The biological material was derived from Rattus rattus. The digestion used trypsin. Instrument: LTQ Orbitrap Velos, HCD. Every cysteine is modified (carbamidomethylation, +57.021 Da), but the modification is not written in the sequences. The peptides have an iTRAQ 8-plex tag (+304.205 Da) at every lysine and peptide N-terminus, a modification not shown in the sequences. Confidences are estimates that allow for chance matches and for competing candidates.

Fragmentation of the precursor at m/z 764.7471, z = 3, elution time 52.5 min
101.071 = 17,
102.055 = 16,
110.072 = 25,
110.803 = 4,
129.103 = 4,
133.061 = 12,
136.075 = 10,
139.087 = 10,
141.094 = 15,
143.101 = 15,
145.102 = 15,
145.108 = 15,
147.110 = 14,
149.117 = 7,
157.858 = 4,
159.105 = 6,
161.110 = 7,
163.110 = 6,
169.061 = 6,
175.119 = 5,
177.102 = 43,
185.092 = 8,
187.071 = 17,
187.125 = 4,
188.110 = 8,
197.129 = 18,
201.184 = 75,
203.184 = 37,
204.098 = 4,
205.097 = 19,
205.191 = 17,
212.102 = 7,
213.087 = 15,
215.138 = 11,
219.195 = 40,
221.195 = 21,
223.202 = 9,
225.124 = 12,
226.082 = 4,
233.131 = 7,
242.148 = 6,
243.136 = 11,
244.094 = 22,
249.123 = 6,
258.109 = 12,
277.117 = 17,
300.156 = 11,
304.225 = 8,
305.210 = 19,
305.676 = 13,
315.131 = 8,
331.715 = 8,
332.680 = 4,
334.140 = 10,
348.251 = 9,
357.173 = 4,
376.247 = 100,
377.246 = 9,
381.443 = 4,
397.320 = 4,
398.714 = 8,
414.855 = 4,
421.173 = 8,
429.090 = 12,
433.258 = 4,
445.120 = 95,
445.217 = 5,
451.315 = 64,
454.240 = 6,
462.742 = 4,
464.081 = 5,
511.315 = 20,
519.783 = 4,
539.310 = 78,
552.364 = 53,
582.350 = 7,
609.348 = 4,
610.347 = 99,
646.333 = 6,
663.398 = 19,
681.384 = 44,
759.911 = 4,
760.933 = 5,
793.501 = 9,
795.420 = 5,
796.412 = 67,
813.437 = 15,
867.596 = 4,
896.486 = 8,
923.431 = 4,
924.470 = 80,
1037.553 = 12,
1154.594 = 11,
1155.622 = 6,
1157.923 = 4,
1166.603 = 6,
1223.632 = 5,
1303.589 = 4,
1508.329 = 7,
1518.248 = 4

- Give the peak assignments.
  - 451.315: y1+
- 552.364: y2+
- 793.501: y4+
- 376.247: b1+
- 539.310: b2+
- 610.347: b3+
- 681.384: b4+
- 796.412: b5+
- 924.470: b6+
- 1037.553: b7+
- 1166.603: b8+
- 348.251: a1+
- 511.315: a2+
- 582.350: a3+
- 896.486: a6+
- 177.102: GF-CO internal
- 187.071: AD internal
- 205.097: GF internal
- 215.138: LE-CO internal
- 225.124: LE-H2O internal
- 242.148: QL internal
- 243.136: LE internal
- 244.094: DQ internal
- 249.123: FE-CO internal
- 258.109: AAD internal
- 277.117: FE internal
- 300.156: LEG internal
- 315.131: ADQ internal
- 334.140: EGF internal
- 357.173: DQL internal
- 421.173: YAAD internal
- 101.071: imm Q
- 102.055: imm E
- 136.075: imm Y
- 305.210: intact tag
- 377.246: b1+ M+1

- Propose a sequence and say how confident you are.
  AYAADQLEGFELQTK - 0.99

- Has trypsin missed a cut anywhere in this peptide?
  There are none.

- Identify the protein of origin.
  GRIP and coiled-coil domain-containing protein 1 (Gcc1, A6IEA5, Rattus norvegicus), residues 279 to 293.